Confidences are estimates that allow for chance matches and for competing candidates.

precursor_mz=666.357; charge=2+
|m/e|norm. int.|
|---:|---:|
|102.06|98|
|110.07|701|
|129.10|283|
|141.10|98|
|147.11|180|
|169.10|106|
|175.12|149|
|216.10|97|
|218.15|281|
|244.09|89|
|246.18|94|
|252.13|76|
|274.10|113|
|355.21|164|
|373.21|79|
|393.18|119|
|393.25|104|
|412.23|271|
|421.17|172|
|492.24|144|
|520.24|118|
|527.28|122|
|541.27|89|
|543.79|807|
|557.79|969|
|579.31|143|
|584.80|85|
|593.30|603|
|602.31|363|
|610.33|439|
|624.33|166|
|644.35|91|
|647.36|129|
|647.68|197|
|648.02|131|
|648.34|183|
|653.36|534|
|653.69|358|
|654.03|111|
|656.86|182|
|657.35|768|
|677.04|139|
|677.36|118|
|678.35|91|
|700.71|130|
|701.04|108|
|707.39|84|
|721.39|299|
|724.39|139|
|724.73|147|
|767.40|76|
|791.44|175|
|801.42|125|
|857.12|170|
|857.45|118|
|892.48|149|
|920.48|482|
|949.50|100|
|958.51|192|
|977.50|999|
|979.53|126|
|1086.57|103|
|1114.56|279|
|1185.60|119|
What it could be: {"RVTGYTLEGHAK": 0.99}
Chemical formula: C58H94N18O18; Calculated mass: 1330.6993 Da; Share of listed intensity explained: 47%; Backbone bonds with an ion: 6 of 11; Species: Akkermansia muciniphila; Observed mass: 1330.699 Da
Matched peaks: imm. E = 102.06; imm. H = 110.07; y1-H2O = 129.10; y1 = 147.11; y2 = 218.15; y3 = 355.21; y4 = 412.23; y5 = 541.27; b10++ = 557.79; y11-H2O++ = 579.31; b11++ = 593.30; precursor-H2O++ = 657.35; b6 = 678.35; b7 = 791.44; b8 = 920.48; b9 = 977.50; a10 = 1086.57; b10 = 1114.56; b11 = 1185.60

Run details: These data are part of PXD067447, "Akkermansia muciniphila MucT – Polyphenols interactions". The sample was obtained from Akkermansia muciniphila ATCC BAA-835. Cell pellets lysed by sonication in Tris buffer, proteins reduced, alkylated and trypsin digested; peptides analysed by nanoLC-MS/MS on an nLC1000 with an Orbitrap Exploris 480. Experimental condition: strain: MucT (ATCC BAA-835); material: cells; medium: basal medium; treatment: vehicle control; time: 21 h. The digestion used trypsin. Spectra from Orbitrap Exploris 480, fragmentation method HCD.